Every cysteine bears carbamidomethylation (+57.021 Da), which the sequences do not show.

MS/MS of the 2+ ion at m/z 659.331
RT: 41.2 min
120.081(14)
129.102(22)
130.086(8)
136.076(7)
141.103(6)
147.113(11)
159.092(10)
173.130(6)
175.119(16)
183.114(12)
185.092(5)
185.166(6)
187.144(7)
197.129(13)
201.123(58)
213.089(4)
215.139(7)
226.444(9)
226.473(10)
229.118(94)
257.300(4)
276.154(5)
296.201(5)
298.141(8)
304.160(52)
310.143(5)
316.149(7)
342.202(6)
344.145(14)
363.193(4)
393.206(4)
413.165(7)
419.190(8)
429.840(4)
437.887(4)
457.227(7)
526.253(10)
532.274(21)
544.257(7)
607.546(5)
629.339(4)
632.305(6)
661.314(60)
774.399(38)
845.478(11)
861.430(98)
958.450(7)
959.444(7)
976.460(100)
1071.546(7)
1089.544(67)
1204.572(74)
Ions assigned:
ion	m/z
y1	175.119
y2	304.160
y3	419.190
y4	532.274
y5	661.314
y6	774.399
y7	861.430
y8	976.460
y9	1089.544
y10	1204.572
b2	229.118
b3	342.202
b4	457.227
b5	544.257
y8-H2O	958.450
y8-NH3	959.444
y9-H2O	1071.546
b5-H2O	526.253
a2	201.123
int LDS-H2O	298.141
int LDS	316.149
int DLD	344.145
Interpretation: IDLDSLELDER
Chance of being right: 99%
Mods: none | Elemental formula: C55H92N14O23 | Theoretical neutral mass: 1316.6460 Da | Intensity explained: 77% | Bond coverage: 10 of 10 | Neutral mass: 1316.647 Da

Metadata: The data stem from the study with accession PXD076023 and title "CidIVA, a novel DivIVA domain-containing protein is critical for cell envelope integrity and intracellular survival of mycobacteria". Protease: trypsin. These are HCD spectra acquired on orbitrap.